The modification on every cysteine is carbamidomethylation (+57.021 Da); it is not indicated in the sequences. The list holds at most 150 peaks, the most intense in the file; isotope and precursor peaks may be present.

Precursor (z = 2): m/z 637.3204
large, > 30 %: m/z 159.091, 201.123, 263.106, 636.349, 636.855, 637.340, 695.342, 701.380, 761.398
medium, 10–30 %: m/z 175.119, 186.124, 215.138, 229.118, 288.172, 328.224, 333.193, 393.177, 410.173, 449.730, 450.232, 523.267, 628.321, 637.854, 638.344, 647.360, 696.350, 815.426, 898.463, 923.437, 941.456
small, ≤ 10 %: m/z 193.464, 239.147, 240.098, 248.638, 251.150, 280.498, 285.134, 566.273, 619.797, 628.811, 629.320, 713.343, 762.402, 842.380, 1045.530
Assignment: EVFHNTNVWK
How sure: 0.99
PTMs: none
Mass error: +0.9 ppm
Protein match: Beta lactamase (cphA2, O67103)
Taxon: Aquifex aeolicus
Order not shown by the fragments: E1-V2, T6-N7, W9-K10
Fragment matches: 159.091 -> imm. W, 201.123 -> a2, 229.118 -> b2, 285.134 -> internal-FH, 333.193 -> y2, 449.730 -> y7^2+, 450.232 -> y7^2+ M+1, 523.267 -> y8^2+, 628.321 -> p-H2O^2+, 628.811 -> p-NH3^2+, 647.360 -> y5, 761.398 -> y6, 762.402 -> y6 M+1, 842.380 -> b7, 898.463 -> y7, 923.437 -> b8-H2O, 941.456 -> b8, 1045.530 -> y8

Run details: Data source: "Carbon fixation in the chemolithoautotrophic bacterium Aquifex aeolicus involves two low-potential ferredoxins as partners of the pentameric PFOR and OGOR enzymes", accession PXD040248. Sample organism: Aquifex aeolicus. Recorded for this sample: strain: VF5; material: cells; medium: SME mineral medium with thiosulfate under H2/CO2; time: late exponential phase; extract: total protein extract (5% SDS), S-Trap digestion. Protein digestion was performed with trypsin. Peptides were fragmented with HCD and the spectra were recorded on Q Exactive.